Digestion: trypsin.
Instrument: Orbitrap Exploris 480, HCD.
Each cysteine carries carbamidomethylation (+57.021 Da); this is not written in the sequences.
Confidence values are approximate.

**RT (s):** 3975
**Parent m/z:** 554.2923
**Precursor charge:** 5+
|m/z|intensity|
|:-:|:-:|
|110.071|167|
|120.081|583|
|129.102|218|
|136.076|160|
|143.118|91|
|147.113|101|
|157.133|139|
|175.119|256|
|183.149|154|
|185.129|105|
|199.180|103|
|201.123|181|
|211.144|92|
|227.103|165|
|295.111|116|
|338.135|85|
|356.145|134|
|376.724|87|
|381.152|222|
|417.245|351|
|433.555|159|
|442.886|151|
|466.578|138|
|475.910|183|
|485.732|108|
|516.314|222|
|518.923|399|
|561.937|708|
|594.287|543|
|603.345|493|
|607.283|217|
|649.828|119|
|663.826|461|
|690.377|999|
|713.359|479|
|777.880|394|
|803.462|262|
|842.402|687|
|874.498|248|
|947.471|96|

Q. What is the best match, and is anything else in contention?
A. HQDQRPAHWGLVEEPLALSSVLER [near certain]

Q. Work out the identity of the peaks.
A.
Imm-H	110.071
int LA-28	157.133
y1	175.119
int PL-28	183.149
int LA	185.129
int LS	201.123
int PL	211.144
int EP	227.103
int EEP-18	338.135
int EEP	356.145
b3	381.152
y3	417.245
b11(3+)	442.886
b12(3+)	475.910
b8(2+)	485.732
y4	516.314
b13(3+)	518.923
b14(3+)	561.937
b15(3+)	594.287
y5	603.345
b10(2+)	607.283
b11(2+)	663.826
y6	690.377
b12(2+)	713.359
b13(2+)	777.880
y7	803.462
b14(2+)	842.402
y8	874.498
b16(2+)	947.471

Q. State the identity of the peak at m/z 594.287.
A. The ion at m/z 594.287 is b15(3+), corresponding to the first 15 residues (HQDQRPAHWGLVEEP), charge 3+.

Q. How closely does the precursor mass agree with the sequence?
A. A theoretical m/z of 554.2913 puts the error at +1.8 ppm.